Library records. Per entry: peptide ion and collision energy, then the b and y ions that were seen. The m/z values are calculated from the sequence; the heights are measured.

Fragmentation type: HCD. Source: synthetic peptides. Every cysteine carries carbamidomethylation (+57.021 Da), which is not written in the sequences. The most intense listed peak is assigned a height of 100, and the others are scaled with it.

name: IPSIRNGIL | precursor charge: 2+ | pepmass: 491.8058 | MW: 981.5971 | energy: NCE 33
peak_mz Int. annotation
132.102 25 y1
211.144 7 b2
245.186 2 y2
298.176 2 b3
369.716 17 b7^2
426.259 5 b8^2
435.264 100 y8^2
572.352 8 y5
685.436 16 y6
738.426 34 b7
772.468 89 y7
851.510 7 b8
869.520 84 y8

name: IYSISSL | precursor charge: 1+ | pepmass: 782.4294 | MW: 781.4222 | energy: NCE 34
peak_mz Int. annotation
132.102 5 y1
219.134 19 y2
277.155 83 b2
306.166 25 y3
364.187 100 b3
419.250 3 y4
477.271 2 b4
506.282 2 y5
564.303 3 b5
651.335 2 b6

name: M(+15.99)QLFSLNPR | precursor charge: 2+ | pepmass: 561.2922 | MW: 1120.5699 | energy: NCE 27
peak_mz Int. annotation
175.119 2 y1
272.172 17 y2
276.101 47 b2
386.215 13 y3
389.185 46 b3
499.299 12 y4
536.254 6 b4
586.331 47 y5
623.286 2 b5
733.399 100 y6
846.483 71 y7
850.413 1 b7
974.542 7 y8

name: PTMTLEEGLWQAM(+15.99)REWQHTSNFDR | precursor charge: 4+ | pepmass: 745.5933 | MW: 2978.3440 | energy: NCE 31
peak_mz Int. annotation
175.119 100 y1
199.108 87 b2
276.132 14 y4^2
330.148 21 b3
431.196 22 b4
438.702 38 y7^2
544.280 13 b5
595.771 11 y9^2
638.289 58 y5
669.967 12 y15^3
673.323 14 b6
738.342 14 y11^2
739.337 80 y6
769.684 20 y18^3
802.365 12 b7
812.698 26 y19^3
847.379 16 y13^2
850.392 22 y20^3
859.387 14 b8
876.396 46 y7
884.075 25 y21^3
911.408 42 y14^2
927.755 19 y22^3
961.438 16 y23^3
972.471 35 b9
988.456 14 b16^2
1004.454 67 y8
1089.500 50 y17^2
1154.022 44 y18^2
1218.543 40 y19^2
1275.085 13 y20^2
1319.576 14 y10
1325.609 19 y21^2

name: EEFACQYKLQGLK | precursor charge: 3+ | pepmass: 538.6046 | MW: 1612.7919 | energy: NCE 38
peak_mz Int. annotation
147.113 72 y1
259.092 21 b2
260.197 17 y2
317.218 52 y3
343.732 5 y6^2
425.263 7 y7^2
445.277 36 y4
489.293 6 y8^2
558.361 82 y5
569.308 100 y9^2
604.826 77 y10^2
678.361 20 y11^2
686.456 58 y6
849.519 94 y7
977.578 37 y8
1137.609 16 y9
1208.646 7 y10

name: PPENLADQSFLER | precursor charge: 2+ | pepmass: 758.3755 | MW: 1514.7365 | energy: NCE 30
peak_mz Int. annotation
175.119 22 y1
195.113 7 b2
304.162 6 y2
324.155 12 b3
417.246 6 y3
438.198 14 b4
551.282 14 b5
564.314 6 y4
622.320 7 b6
651.346 14 y5
661.323 2 y11^2
709.849 100 y12^2
737.346 32 b7
779.405 53 y6
865.405 2 b8
894.432 40 y7
952.437 3 b9
965.469 67 y8
1078.553 19 y9
1099.505 4 b10
1192.596 29 y10
1212.589 2 b11
1321.638 20 y11
1341.632 5 b12
1418.691 26 y12

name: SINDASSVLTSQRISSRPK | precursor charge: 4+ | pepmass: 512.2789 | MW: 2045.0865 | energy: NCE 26
peak_mz Int. annotation
147.113 6 y1
201.123 16 b2
315.166 2 b3
387.223 5 y10^3
424.918 11 y11^3
430.193 3 b4
457.940 2 y12^3
486.291 5 y8^2
529.807 28 y9^2
577.983 2 y16^3
580.331 99 y10^2
615.997 14 y17^3
634.001 4 b18^3
636.873 100 y11^2
675.294 4 b7
686.407 18 y12^2
687.415 4 y6
729.923 22 y13^2
736.889 9 b14^2
773.439 25 y14^2
774.363 6 b8
808.958 18 y15^2
866.471 3 y16^2

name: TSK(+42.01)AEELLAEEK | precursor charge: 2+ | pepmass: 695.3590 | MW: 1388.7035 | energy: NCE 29
peak_mz Int. annotation
147.113 7 y1
189.087 10 b2
276.155 15 y2
359.193 21 b3
405.198 12 y3
430.230 12 b4
476.235 31 y4
559.272 3 b5
589.319 20 y5
601.319 41 y10^2
644.835 7 y11^2
688.315 3 b6
702.403 18 y6
801.399 3 b7
831.446 25 y7
914.483 2 b8
960.488 60 y8
985.520 1 b9
1031.526 100 y9
1201.631 21 y10
1288.663 3 y11

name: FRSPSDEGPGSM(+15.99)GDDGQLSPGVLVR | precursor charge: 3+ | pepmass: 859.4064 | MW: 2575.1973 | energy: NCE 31
peak_mz Int. annotation
175.119 16 y1
274.187 7 y2
288.150 2 b5^2
304.177 12 b2
320.711 20 y6^2
364.227 3 y7^2
387.271 21 y3
391.209 10 b3
438.696 1 b8^2
486.340 3 y4
487.222 1 b9^2
488.262 7 b4
515.733 1 b10^2
543.361 14 y5
559.249 4 b11^2
575.294 8 b5
632.767 1 b12^2
640.414 100 y6
690.321 38 b6
718.791 2 b14^2
727.446 86 y7
776.304 3 b15^2
802.391 2 y16^2
804.815 3 b16^2
819.363 30 b7
840.530 54 y8
850.917 5 y17^2
868.844 4 b17^2
876.385 37 b8
879.428 3 y18^2
925.386 2 b18^2
968.589 9 y9
973.437 2 b9
1025.610 18 y10
1030.459 14 b10
1117.491 9 b11
1140.637 11 y11
1201.550 1 b24^2
1255.664 3 y12
1264.526 5 b12
1312.686 11 y13
1321.548 1 b13
1436.575 2 b14
1459.721 2 y14
1551.602 2 b15
1608.623 2 b16
1736.682 1 b17

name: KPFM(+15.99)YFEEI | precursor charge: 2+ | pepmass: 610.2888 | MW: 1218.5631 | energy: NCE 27
peak_mz Int. annotation
132.102 76 y1
226.155 8 b2
261.145 14 y2
373.223 6 b3
390.187 3 y3
415.699 6 b6^2
480.220 8 b7^2
520.259 11 b4
544.742 6 b8^2
683.322 35 b5
830.391 50 b6
959.433 100 b7
1088.476 98 b8

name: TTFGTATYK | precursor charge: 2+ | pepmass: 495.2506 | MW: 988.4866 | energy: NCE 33
peak_mz Int. annotation
147.113 18 y1
203.103 42 b2
310.176 35 y2
394.203 3 y7^2
411.224 31 y3
482.261 17 y4
583.309 18 y5
640.330 88 y6
787.398 100 y7
888.446 8 y8

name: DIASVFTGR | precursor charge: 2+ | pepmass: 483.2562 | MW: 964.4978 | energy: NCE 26
peak_mz Int. annotation
229.118 41 b2
232.140 2 y2
290.166 2 y5^2
300.155 13 b3
333.188 5 y3
387.187 5 b4
480.257 37 y4
579.325 18 y5
666.357 48 y6
737.394 100 y7

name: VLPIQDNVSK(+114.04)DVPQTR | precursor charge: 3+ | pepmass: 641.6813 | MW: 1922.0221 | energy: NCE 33
peak_mz Int. annotation
175.119 6 y1
213.160 12 b2
251.143 10 y4^2
276.167 4 y2
404.225 2 y3
479.259 4 y7^2
501.278 100 y4
522.775 5 y8^2
600.346 26 y5
715.373 32 y6
750.874 5 y12^2
807.416 6 y13^2
855.942 15 y14^2
957.511 9 y7
1044.543 28 y8
1143.612 6 y9
1257.655 5 y10
1372.682 6 y11
1500.740 3 y12

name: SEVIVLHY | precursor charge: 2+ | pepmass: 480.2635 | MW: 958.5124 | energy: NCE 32
peak_mz Int. annotation
182.081 2 y1
217.082 100 b2
316.150 17 b3
319.140 81 y2
322.692 1 y5^2
429.234 2 b4
432.224 27 y3
528.303 1 b5
531.293 26 y4
644.377 29 y5
743.445 23 y6